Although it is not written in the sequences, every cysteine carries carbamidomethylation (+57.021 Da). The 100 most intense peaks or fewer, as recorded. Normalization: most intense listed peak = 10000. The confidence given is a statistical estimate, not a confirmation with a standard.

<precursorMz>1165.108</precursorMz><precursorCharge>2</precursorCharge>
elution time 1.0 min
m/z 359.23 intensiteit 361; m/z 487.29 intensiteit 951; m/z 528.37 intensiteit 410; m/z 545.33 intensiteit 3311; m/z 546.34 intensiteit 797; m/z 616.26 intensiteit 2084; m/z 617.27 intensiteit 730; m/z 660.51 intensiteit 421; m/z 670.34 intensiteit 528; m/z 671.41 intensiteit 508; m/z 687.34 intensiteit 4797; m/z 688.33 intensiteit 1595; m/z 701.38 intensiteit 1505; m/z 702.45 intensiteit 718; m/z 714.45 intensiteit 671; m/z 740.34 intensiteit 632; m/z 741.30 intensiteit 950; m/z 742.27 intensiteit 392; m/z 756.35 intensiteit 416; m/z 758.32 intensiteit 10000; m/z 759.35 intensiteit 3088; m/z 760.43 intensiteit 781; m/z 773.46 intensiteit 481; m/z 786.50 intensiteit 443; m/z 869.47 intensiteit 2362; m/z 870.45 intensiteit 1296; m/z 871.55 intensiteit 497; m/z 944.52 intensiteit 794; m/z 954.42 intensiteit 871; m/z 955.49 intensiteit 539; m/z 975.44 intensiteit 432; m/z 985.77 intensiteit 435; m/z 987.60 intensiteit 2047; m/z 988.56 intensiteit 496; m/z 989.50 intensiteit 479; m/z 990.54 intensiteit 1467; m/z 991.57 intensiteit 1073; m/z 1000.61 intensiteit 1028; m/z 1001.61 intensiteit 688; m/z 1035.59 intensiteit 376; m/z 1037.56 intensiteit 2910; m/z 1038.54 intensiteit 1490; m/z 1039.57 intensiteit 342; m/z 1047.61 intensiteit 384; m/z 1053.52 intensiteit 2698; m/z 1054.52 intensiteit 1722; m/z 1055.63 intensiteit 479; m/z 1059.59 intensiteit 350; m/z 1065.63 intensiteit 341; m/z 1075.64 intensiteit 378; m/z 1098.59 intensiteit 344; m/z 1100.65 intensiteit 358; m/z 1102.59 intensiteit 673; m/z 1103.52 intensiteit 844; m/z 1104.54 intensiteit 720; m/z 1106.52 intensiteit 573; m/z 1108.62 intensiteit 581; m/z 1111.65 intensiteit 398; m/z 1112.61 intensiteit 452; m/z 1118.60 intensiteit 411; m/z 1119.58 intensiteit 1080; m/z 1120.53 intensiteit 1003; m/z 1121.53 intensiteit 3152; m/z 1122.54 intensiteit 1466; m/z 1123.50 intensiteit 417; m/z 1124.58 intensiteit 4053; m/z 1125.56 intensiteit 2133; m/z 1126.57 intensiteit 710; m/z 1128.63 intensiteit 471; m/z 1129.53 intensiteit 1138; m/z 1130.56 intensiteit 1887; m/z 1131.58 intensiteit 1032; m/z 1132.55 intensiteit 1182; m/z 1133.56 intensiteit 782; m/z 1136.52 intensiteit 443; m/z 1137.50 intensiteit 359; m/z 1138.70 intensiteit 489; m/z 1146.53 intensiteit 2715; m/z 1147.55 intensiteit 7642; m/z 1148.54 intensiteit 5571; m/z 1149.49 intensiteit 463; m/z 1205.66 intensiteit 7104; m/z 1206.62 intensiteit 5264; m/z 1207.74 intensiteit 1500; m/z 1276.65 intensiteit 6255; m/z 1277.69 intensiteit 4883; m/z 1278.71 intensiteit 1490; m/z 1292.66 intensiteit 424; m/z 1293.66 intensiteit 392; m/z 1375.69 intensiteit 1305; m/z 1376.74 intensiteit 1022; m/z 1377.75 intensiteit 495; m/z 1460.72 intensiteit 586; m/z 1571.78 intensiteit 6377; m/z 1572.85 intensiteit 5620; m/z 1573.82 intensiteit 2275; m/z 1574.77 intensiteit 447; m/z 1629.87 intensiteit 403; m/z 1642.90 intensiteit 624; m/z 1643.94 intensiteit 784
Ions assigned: 487.29 = b4; 616.26 = b5; 617.27 = b5 isotope; 670.34 = b6-NH3; 687.34 = b6; 688.33 = b6 isotope; 701.38 = y6; 702.45 = y6 isotope; 740.34 = b7-H2O; 741.30 = b7-NH3; 742.27 = b7-NH3 isotope; 758.32 = b7; 759.35 = b7 isotope; 786.50 = y16^2; 869.47 = y8; 870.45 = y8 isotope; 954.42 = b9; 955.49 = b9 isotope; 1035.59 = b10-H2O; 1037.56 = y10; 1038.54 = y10 isotope; 1053.52 = b10; 1054.52 = b10 isotope; 1106.52 = b11-H2O; 1108.62 = y11; 1124.58 = b11; 1125.56 = b11 isotope; 1205.66 = y12; 1206.62 = y12 isotope; 1276.65 = y13; 1277.69 = y13 isotope; 1292.66 = b13; 1293.66 = b13 isotope; 1375.69 = y14; 1376.74 = y14 isotope; 1460.72 = b15; 1571.78 = y16; 1572.85 = y16 isotope; 1642.90 = y17; 1643.94 = y17 isotope
Best hit: [Delta:H(2)C(2)]-FGQQEAAPVVAPAPAPAPEVQTK
Probability correct: 90%
Alternatives: none in contention
Monoisotopic mass: 2328.2114 Da
Intensity explained: 59%
Cleavages seen: 11 of 22
Observed mass: 2328.201 Da

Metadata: The peptides result from digestion with trypsin. Which instrument? LTQ Orbitrap Velos. Fragment masses are of low resolution, good to about 0.5 m/z.